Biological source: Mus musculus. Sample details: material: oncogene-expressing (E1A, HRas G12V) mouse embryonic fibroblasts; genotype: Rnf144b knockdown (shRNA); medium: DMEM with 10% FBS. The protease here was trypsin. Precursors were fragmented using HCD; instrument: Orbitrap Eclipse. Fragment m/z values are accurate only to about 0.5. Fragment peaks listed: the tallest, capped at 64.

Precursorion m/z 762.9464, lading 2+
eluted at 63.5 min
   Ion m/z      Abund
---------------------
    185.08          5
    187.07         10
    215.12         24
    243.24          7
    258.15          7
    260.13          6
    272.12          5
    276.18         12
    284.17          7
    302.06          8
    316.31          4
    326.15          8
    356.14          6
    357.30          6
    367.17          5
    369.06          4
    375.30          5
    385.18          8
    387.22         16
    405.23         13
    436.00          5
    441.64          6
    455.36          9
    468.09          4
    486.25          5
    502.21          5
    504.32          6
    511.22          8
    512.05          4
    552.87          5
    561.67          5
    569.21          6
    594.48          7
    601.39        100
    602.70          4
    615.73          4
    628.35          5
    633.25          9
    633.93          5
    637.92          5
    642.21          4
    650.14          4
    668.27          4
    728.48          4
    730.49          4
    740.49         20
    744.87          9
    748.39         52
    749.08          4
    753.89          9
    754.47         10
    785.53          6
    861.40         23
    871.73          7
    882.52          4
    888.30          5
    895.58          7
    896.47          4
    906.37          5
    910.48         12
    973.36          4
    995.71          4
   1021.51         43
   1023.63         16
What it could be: {"LRQNLDGLLNQLK": "99%"}
PTMs: none | Formula: C66H117N21O20 | Calculated monoisotopic mass: 1523.8784 Da | Error: -0.1 ppm | Protein: Cytoplasmic dynein 1 heavy chain 1 (Dync1h1, Q9JHU4) | Species: Mus musculus | Observed mass: 1523.878 Da
Explained peaks:
260.13 y2
502.21 y4
728.48 y6
785.53 y7
740.49 b6
910.48 b8
1023.63 b9
243.24 y2-NH3
753.89 prec-H2O++